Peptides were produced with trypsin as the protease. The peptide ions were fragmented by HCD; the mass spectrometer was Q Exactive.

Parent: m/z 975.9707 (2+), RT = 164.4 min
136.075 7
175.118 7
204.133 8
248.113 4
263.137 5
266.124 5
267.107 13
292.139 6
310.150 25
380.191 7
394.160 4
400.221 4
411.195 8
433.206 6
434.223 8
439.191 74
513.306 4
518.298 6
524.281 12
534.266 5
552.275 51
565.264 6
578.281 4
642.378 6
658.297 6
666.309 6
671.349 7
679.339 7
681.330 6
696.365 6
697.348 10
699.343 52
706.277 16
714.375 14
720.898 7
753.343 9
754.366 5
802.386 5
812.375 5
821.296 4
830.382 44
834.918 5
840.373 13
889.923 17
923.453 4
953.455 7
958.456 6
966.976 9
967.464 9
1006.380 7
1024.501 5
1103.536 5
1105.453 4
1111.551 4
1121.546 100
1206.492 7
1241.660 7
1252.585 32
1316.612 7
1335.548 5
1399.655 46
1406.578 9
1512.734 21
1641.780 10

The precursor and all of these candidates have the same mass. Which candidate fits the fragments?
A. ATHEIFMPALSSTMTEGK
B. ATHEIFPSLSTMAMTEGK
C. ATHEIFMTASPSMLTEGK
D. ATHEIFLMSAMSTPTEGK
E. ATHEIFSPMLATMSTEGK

Option A. Matched b and y ions per candidate: 20 for A, 13 for B, 13 for C, 11 for D and 12 for E.

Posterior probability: 0.99
Annotated peaks:
204.133  y2
267.107  internal HE
292.139  b3-H2O
310.150  b3
380.191  internal HEI
411.195  a4
434.223  y4
439.191  b4
524.281  a5
534.266  b5-H2O
552.275  b5
565.264  y5
666.309  y6
671.349  a6
681.330  b6-H2O
699.343  b6
753.343  y7
802.386  a7
812.375  b7-H2O
830.382  b7
840.373  y8
889.923  y16^2
953.455  y9
1024.501  y10
1103.536  y11-H2O
1111.551  b10
1121.546  y11
1252.585  y12
1399.655  y13
1512.734  y14
1641.780  y15